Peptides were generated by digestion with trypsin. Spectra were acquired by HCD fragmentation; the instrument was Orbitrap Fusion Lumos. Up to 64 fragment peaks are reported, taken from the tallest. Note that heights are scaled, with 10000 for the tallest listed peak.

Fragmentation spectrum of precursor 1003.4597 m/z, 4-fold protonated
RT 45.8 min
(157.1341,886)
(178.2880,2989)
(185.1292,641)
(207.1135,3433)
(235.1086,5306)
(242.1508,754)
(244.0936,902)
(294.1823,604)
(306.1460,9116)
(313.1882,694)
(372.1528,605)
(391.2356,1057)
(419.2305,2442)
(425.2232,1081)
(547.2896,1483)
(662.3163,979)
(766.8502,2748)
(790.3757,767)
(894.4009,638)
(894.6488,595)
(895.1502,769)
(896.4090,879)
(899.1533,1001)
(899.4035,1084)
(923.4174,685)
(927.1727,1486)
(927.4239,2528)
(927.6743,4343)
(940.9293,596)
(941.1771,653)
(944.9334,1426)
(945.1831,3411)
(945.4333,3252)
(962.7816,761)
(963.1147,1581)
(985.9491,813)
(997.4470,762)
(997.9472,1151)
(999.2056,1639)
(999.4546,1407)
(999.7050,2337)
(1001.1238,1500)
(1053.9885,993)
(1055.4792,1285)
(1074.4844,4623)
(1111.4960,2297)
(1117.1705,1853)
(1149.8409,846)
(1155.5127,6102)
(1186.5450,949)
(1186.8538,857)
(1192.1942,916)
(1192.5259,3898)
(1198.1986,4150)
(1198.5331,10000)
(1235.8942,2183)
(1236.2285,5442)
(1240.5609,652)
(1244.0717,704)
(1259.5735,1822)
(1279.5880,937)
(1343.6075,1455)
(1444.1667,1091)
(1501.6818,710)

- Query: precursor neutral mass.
  Taking the proton mass 1.00728 off the m/z and then multiplying by 4 gives 4009.810 Da.

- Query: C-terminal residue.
  Residue: lysine (K).

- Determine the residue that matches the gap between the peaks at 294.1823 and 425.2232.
  Subtraction gives 131.0409, which matches the residue mass of methionine (M) (131.0405).

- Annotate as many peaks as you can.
  internal AL-CO (157.1341); internal AL (185.1292); a2 (207.1135); b2 (235.1086); internal LQ (242.1508); internal QD (244.0936); y2 (294.1823); b3 (306.1460); internal ALQ (313.1882); internal QDQ (372.1528); a4 (391.2356); b4 (419.2305); y3 (425.2232); b5 (547.2896); b6 (662.3163); y12++ (766.8502); b7 (790.3757); y32++++ (927.1727); y32++++ M+1 (927.4239); y32++++ M+2 (927.6743); y33++++ (944.9334); y33++++ M+1 (945.1831); y33++++ M+2 (945.4333); y25+++ (962.7816); y25+++ M+1 (963.1147); y17++ (997.4470); y17++ M+1 (997.9472); prec-NH3++++ (999.2056); prec-NH3++++ M+1 (999.4546); prec-NH3++++ M+2 (999.7050); y26+++ (1001.1238); y18++ (1053.9885); y27+++ (1055.4792); y28+++ (1074.4844); y29+++ (1117.1705); y30+++ (1155.5127); y20++ (1186.5450); y31+++ (1198.1986); y31+++ M+1 (1198.5331); y32+++ (1235.8942); y32+++ M+1 (1236.2285); y33+++ (1259.5735); y23++ (1343.6075)

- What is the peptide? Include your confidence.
  AYALQDQGYDTVEANHQLGFAADERDFTLC[Carbamidomethyl]ADMFK - confident